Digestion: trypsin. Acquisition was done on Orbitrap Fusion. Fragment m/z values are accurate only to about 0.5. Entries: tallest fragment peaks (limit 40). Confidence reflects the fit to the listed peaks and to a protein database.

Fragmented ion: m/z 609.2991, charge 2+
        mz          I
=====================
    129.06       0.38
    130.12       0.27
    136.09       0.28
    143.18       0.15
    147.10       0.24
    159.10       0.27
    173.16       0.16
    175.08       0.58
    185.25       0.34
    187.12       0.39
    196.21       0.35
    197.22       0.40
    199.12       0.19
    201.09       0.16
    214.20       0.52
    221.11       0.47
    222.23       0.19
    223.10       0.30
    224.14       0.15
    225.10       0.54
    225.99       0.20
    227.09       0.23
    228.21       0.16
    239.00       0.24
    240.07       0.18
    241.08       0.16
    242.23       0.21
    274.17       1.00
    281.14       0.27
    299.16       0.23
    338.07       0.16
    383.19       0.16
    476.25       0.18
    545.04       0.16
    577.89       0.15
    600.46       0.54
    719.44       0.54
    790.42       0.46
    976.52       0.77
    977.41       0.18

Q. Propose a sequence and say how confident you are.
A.
- QIGEAGWSDVR [99%]

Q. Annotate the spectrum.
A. 274.17 y2 | 976.52 y9 | 175.08 y1 | 719.44 y6 | 225.10 b2-NH3 | 600.46 prec-H2O++ | 214.20 a2 | 790.42 y7 | 281.14 b3-H2O | 159.10 immonium W | 299.16 b3 | 242.23 b2 | 476.25 y4 | 977.41 y9 isotope